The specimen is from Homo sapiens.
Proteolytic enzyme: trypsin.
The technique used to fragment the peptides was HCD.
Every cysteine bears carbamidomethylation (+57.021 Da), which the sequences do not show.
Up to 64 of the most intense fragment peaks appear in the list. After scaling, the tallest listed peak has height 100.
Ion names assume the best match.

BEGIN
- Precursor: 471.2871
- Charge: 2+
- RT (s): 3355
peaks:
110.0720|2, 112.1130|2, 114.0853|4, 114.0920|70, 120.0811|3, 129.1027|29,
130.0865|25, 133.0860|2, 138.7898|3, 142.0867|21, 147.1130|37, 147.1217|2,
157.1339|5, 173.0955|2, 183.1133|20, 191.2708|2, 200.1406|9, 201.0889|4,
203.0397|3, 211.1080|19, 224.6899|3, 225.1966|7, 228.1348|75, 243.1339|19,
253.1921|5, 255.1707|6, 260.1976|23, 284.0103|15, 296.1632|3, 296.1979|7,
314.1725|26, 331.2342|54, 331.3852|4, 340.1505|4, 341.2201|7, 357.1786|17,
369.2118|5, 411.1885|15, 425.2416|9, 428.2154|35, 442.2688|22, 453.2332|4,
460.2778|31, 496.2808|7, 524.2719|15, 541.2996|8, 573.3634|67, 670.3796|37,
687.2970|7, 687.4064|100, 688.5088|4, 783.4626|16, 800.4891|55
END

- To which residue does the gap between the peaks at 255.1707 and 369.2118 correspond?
  Peak-to-peak difference 114.0411; matches asparagine (N), residue mass 114.0429.

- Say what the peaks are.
  y1 +K 147.1130
y2 +L 260.1976
y3 +A 331.2342
y4 +E 460.2778
y5 +L 573.3634
y6 +N 687.4064
y7 +L 800.4891
b1 +[Acetyl]-V 142.0867
b2 +L 255.1707
b3 +N 369.2118
y1-H2O 129.1027
y1-NH3 130.0865
y4-H2O 442.2688
y6-NH3 670.3796
y7-NH3 783.4626
a1 114.0920
a3 341.2201
int LN-CO 200.1406
int EA 201.0889
int LN 228.1348
int LE 243.1339
int LEA-H2O 296.1632
int LEA 314.1725
int NLE 357.1786
int NLEA 428.2154

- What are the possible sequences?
  [Acetyl]-VLNLEALK
Match confidence: confident, 99%
Competing matches: -

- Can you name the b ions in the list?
  b1, b2 and b3.